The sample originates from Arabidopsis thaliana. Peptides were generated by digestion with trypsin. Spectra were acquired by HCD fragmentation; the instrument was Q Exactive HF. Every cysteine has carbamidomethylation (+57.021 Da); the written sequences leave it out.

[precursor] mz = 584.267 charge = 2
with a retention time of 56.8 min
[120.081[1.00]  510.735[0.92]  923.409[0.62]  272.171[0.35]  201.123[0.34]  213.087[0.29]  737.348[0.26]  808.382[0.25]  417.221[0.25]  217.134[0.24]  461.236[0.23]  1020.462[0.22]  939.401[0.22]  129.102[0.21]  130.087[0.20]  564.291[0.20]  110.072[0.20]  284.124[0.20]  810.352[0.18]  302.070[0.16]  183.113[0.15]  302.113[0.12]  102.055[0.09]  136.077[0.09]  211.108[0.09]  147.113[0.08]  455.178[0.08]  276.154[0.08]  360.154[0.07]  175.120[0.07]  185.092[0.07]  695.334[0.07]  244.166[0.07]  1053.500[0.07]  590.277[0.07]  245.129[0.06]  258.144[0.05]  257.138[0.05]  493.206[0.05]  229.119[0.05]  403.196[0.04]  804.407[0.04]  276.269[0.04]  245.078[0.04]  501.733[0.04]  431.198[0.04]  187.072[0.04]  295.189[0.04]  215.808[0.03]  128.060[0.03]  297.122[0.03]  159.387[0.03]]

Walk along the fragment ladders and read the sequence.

For precursor m/z 584.267 and charge 2+: neutral mass 1166.519 Da.

y fragments, read from the C-terminus, starting with one water and one proton (19.018):
y1 147.113: +128.095 = K
y2 276.154: +129.041 = E
y4 461.236: +185.082 = a gap that fits A + N, or G + Q (order open)
y5 590.277: +129.041 = E
y6 737.348: +147.071 = F
y7 808.382: +71.034 = A
y8 923.409: +115.027 = D
y9 1020.462: +97.053 = P
Difference between MH+ and the last y ion: 147.06 = F

b ions in order from the N-terminus, measured from a proton (1.007):
b2 245.129: +244.122 = a gap that fits F + P, or L/I + M (order open)
b3 360.154: +115.025 = D
b4 431.198: +71.044 = A

Result: FPDAFE<185.082>EK, incomplete where a mass is shown.

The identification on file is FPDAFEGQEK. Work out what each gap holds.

GQ weighs 185.080, for the gap of 185.082.
Total: 1166.524 Da calculated, 1166.519 Da from the precursor.

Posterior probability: 99%
Interpreted peaks: E immonium (102.055), F immonium (120.081), y1-H2O+ (129.102), y1-NH3+ (130.087), y1+ (147.113), int. PD-CO (185.092), int. DA (187.072), int. PD (213.087), a2+ (217.134), b2+ (245.129), y2-H2O+ (258.144), y2+ (276.154), int. PDA (284.124), b3+ (360.154), a4+ (403.196), b4+ (431.198), y4+ (461.236), y9-H2O++ (501.733), y9++ (510.735), y5+ (590.277), y6+ (737.348), y7+ (808.382), y8+ (923.409), y9+ (1020.462)